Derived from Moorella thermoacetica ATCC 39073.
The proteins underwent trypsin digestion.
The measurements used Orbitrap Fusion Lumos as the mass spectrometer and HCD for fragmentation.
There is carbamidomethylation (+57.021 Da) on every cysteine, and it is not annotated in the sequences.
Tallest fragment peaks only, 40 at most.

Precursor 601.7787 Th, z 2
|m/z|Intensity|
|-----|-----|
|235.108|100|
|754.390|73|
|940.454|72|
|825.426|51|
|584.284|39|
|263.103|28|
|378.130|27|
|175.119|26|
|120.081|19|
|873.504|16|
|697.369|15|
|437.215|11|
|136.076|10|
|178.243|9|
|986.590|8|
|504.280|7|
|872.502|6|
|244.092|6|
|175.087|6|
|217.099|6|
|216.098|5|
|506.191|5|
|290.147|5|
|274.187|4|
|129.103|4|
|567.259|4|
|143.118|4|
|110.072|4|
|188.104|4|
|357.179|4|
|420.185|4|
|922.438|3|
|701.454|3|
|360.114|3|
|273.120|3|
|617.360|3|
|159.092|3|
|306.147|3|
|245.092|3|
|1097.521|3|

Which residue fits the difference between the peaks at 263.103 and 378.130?
A gap of 115.027 fits aspartate (D), residue mass 115.027.

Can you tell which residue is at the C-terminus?
Arginine (R)

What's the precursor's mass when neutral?
(m/z − 1.00728) × 2 = 1201.543 Da.

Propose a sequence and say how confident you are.
DFDAGLFFDR
Estimated probability: 99%

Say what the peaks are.
a2 at 235.108 | y6 at 754.390 | y8 at 940.454 | y7 at 825.426 | y4 at 584.284 | b2 at 263.103 | b3 at 378.130 | y1 at 175.119 | F immonium at 120.081 | y5 at 697.369 | y3 at 437.215 | int. DAG at 244.092 | b5 at 506.191 | y2 at 290.147 | y4-NH3 at 567.259 | int. DAGL at 357.179 | y3-NH3 at 420.185 | y8-H2O at 922.438 | y2-NH3 at 273.120 | b2-H2O at 245.092